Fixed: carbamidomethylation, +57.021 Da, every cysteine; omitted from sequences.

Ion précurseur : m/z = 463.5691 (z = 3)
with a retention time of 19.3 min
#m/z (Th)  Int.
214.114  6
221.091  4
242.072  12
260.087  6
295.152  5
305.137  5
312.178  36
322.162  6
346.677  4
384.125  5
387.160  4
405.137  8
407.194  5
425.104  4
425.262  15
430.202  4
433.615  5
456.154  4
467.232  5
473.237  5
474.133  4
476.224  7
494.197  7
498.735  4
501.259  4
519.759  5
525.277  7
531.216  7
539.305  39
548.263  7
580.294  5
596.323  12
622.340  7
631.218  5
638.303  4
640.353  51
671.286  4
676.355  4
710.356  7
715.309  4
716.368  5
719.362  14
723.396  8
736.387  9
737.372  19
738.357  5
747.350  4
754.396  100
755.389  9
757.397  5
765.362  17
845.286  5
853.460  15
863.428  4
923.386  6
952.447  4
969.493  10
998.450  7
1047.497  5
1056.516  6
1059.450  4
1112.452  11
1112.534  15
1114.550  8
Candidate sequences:
1. LYGSDVNTNIHR, probability 99%
Modifications: none | Precursor error: +0.8 ppm | Share of listed intensity explained: 50% | Organism: Flavobacterium johnsoniae | Order not shown by the fragments: Y2-D5, H11-R12
Peak annotations:
221.091: internal-YG
260.087: internal-GSD
295.152: y(2)-NH3
312.178: y(2)
425.262: y(3)
539.305: y(4)
548.263: y(10)-NH3++
622.340: y(5)-H2O
638.303: y(11)++
640.353: y(5)
736.387: y(6)-H2O
737.372: y(6)-NH3
754.396: y(6)
853.460: y(7)

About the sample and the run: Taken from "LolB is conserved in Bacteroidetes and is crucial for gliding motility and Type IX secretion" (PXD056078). The sample is from Flavobacterium johnsoniae. Proteins were cut into peptides with trypsin. The instrument was timsTOF Pro.